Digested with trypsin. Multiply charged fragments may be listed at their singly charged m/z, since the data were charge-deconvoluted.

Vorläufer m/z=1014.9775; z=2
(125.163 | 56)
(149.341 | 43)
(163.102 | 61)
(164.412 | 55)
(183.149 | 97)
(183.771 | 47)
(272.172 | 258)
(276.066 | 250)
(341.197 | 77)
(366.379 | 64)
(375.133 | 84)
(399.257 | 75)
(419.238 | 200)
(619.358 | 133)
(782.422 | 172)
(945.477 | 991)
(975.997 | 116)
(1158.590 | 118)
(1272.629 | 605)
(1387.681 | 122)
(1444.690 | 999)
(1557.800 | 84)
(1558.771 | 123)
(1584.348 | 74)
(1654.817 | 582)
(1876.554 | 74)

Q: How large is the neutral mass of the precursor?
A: First m/z − 1.00728, then × 2: 2027.940 Da.

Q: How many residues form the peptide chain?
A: Length: 17 residues.

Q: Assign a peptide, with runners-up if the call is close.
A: {"VC[Carbamidomethyl]DPLGDNNVYYSLFPR": "99%"}

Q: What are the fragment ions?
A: y_2 (272.172) | y_3 (419.238) | y_5 (619.358) | y_6 (782.422) | y_7 (945.477) | y_9 (1158.590) | y_10 (1272.629) | y_11 (1387.681) | y_12 (1444.690) | y_13 (1557.800) | y_14 (1654.817) | b_3 (375.133) | internal C[Carbamidomethyl]D (276.066)